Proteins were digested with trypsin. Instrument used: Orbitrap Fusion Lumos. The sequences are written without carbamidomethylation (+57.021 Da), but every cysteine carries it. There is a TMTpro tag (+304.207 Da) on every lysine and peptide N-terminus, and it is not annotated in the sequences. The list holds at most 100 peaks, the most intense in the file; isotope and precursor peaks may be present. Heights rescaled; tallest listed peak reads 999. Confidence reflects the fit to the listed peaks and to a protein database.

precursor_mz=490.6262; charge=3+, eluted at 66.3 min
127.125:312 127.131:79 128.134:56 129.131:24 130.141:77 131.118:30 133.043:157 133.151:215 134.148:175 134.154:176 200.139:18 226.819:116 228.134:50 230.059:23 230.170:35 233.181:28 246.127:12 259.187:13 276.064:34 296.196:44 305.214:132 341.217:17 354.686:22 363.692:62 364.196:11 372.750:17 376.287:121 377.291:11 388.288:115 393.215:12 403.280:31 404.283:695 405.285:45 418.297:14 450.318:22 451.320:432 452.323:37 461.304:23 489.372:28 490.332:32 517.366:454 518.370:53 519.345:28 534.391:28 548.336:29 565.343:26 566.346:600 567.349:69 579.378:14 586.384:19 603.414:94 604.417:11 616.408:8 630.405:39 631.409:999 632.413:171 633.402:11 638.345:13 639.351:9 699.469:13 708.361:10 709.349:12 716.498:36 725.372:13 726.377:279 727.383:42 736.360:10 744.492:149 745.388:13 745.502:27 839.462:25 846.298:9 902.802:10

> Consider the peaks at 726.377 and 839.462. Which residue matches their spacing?
Spacing 113.085 -> leucine or isoleucine (L/I), residue mass 113.084.

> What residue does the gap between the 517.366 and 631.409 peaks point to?
A gap of 114.043 fits asparagine (N), residue mass 114.043.

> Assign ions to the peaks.
127.13 = tag reporter, 127.13 = tag reporter, 128.13 = tag reporter, 129.13 = tag reporter, 130.14 = tag reporter, 133.04 = imm(C(cam)), 133.15 = tag reporter, 134.15 = tag reporter, 134.15 = tag reporter, 200.14 = internal LN-CO, 228.13 = internal LN, 276.06 = internal CD, 305.21 = cleaved tag, 341.22 = internal LNL, 354.69 = y3-H2O^2, 363.69 = y3^2, 364.20 = y3^2+i, 376.29 = a1, 377.29 = a1+i, 404.28 = b1, 405.29 = b1+i, 451.32 = y1, 452.32 = y1+i, 517.37 = b2, 518.37 = b2+i, 548.34 = y2-H2O, 566.35 = y2, 567.35 = y2+i, 603.41 = a3, 604.42 = a3+i, 631.41 = b3, 632.41 = b3+i, 708.36 = y3-H2O, 709.35 = y3-NH3, 716.50 = a4, 726.38 = y3, 727.38 = y3+i, 744.49 = b4, 745.50 = b4+i, 839.46 = y4

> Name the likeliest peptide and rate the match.
VLNLCDK (0.99)

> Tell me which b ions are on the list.
b1, b2, b3 and b4.

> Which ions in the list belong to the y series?
y1, y2, y3 and y4.

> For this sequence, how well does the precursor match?
The calculated m/z is 490.6262, so the error is -0.1 ppm.

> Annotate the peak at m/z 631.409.
The ion observed at m/z 631.409 is b3. It represents the first 3 residues (VLN), charge 1+.